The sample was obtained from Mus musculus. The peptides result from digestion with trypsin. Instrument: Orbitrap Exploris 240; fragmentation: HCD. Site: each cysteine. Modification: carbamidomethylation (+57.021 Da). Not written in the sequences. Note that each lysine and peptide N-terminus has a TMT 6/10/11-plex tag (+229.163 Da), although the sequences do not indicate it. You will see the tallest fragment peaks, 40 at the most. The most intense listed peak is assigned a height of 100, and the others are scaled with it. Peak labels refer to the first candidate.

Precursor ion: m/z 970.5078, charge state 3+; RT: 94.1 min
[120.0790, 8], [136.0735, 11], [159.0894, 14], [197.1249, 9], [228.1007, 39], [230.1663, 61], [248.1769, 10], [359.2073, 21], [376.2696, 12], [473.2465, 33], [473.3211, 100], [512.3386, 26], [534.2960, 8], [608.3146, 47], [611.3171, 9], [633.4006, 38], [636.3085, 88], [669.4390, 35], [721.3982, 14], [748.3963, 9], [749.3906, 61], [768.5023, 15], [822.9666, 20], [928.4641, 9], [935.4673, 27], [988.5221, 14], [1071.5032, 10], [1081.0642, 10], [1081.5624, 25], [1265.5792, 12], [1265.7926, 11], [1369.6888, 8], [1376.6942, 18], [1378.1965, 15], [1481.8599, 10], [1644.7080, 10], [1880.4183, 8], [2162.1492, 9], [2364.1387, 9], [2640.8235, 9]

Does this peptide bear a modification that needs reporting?
No modifications to list.

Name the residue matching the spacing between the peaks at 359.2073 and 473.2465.
The difference is 114.0392, which corresponds to asparagine (N), residue mass 114.0429.

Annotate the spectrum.
376.27  y1 +K
473.32  y2 +P
669.44  y4 +PV
768.50  y5 +V
512.34  y7(2+) +VR
1265.79  y9 +LE
633.40  y9(2+)
1481.86  y11 +TD
822.97  y12(2+) +Y
1081.06  y16(2+)
359.21  b1 +E
473.25  b2 +N
636.31  b3 +Y
749.39  b4 +I
935.47  b5 +W
1265.58  b8 +SQD
1644.71  b11 +YTD
1071.50  b15(2+)
608.31  a3
721.40  a4
197.12  internal-VP
136.07  Y immonium
159.09  W immonium
230.17  cleaved tag

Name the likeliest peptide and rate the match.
{"ENYIWSQDYTDLEVRVPVPK": "firm, 99%"}

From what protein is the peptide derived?
NudC domain-containing protein 3 (Nudcd3, Q8R1N4), residues 190 to 209.

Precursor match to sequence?
Against the calculated m/z of 970.5198, the error is -12.4 ppm.

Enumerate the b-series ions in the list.
b1, b2, b3, b4, b5, b8, b11 and b15.

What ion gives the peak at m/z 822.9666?
For m/z 822.9666, the assignment is y12(2+): the last 12 residues (YTDLEVRVPVPK), charge 2+.